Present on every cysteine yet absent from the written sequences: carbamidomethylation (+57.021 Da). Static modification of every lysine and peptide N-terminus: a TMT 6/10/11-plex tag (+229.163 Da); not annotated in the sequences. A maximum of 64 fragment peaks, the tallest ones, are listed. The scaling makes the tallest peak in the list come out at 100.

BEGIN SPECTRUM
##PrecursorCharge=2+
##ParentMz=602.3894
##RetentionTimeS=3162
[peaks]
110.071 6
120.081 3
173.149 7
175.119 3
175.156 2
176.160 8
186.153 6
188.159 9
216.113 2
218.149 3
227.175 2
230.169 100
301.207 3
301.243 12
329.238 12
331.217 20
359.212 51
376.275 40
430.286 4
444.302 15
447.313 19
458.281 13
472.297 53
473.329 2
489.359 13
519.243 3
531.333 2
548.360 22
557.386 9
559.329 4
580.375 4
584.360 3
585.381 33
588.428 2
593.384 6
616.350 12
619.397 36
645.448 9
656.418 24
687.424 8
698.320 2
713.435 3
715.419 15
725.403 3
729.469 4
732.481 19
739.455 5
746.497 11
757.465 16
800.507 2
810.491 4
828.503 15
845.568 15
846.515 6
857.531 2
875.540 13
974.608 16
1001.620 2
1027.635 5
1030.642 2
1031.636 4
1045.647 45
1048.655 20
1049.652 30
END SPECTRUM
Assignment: ELIATAK
Estimated confidence: almost certain
Modifications: only the fixed ones
Chemical formula: C49[13C]8H100N10[15N]2O15
Calculated monoisotopic mass: 1202.7640 Da
Precursor mass error: +0.2 ppm
Share of listed intensity explained: 61%
Backbone bonds with an ion: 6 of 6
Measured neutral mass: 1202.764 Da
Assigned peaks: 227.175: int LI, 230.169: whole tag, 331.217: a1, 359.212: b1, 376.275: y1, 430.286: y2-NH3, 444.302: a2, 447.313: y2, 472.297: b2, 531.333: y3-NH3, 548.360: y3, 557.386: a3, 585.381: b3, 593.384: precursor-H2O++, 619.397: y4, 656.418: b4, 729.469: a5, 732.481: y5, 739.455: b5-H2O, 757.465: b5, 800.507: a6, 810.491: b6-H2O, 828.503: b6, 845.568: y6

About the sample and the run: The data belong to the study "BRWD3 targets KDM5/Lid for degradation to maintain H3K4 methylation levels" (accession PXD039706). The sample analysed here came from Drosophila melanogaster. Digestion of the proteins employed trypsin. Run on Orbitrap Fusion, fragmented with HCD.